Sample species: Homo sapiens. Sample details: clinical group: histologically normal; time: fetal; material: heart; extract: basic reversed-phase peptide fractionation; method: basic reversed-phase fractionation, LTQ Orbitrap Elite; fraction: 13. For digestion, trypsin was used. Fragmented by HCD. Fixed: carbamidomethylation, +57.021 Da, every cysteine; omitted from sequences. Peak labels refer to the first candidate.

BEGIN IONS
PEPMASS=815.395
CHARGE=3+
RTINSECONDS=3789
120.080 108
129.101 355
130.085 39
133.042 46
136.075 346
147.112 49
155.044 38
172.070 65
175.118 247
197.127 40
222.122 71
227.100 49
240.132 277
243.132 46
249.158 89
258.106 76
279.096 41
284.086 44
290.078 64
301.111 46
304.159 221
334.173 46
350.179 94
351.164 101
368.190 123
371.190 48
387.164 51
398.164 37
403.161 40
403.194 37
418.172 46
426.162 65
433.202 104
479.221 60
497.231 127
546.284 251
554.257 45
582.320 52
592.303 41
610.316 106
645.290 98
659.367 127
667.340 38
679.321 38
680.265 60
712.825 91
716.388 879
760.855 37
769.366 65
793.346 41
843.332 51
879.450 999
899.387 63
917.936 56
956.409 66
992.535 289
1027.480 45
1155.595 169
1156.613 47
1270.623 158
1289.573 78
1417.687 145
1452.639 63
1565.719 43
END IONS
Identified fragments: imm. F 120.08; imm. C(cam) 133.04; imm. Y 136.08; y1 175.12; b2-18 222.12; b2 240.13; EL internal 243.13; QE internal 258.11; DY internal 279.10; CE internal 290.08; y2 304.16; LYG internal 334.17; b3-18 350.18; b3-17 351.16; b3 368.19; QEL internal 371.19; ELC internal 403.16; CEK internal 418.17; FDY internal 426.16; y3 433.20; b4-18 479.22; b4 497.23; y4 546.28; KFDY internal 554.26; a5 582.32; b5-18 592.30; b5 610.32; b10^2 645.29; y5 659.37; y6 716.39; y7 879.45; b7 899.39; y14^2 917.94; y8 992.54; b8 1027.48; y9 1155.60; y10 1270.62; b10 1289.57; y11 1417.69; b11 1452.64; b12 1565.72
Ranked matches: {"[Gln->pyro-Glu]-QKQELCEKFDYLYGILEER": "99%"}
PTMs: cyclisation to pyroglutamate on the N-terminus; Monoisotopic mass: 2443.1730 Da; Share of listed intensity explained: 81%; Backbone bonds with an ion: 16 of 18; Organism: Homo sapiens; Neutral mass: 2443.163 Da; Residues whose order the peaks leave open: Q1-K2, C6-E7